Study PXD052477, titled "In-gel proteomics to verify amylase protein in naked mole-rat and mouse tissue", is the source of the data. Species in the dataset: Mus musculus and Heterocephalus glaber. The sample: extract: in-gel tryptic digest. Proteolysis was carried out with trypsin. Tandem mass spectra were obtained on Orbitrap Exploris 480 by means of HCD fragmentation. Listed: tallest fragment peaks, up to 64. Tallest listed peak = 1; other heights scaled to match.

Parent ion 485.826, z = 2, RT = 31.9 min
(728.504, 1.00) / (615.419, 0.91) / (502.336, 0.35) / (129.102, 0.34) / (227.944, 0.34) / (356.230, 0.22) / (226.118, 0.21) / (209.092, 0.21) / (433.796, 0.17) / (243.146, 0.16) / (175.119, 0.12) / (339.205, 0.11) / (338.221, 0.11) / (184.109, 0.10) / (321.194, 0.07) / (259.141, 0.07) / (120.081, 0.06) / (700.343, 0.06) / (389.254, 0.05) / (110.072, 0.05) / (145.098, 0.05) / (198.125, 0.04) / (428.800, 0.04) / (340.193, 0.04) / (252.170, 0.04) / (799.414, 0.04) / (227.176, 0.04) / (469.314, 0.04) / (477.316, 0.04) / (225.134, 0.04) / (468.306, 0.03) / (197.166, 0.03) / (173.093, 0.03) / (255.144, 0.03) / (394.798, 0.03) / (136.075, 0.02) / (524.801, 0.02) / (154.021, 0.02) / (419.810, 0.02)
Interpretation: NKLILITR (confidence 0.99)
Elemental formula: C44H83N13O11 | Monoisotopic mass: 969.6335 Da | Bonds covered: 6 of 7
Peak annotations: 728.504 is y6; 615.419 is y5; 502.336 is y4; 356.230 is b3; 226.118 is b2-NH3; 243.146 is b2; 175.119 is y1; 339.205 is b3-NH3; 338.221 is b3-H2O; 259.141 is y2-NH3; 389.254 is y3; 428.800 is y7^2; 227.176 is internal-LI; 469.314 is b4; 477.316 is parent-NH3^2; 225.134 is b2-H2O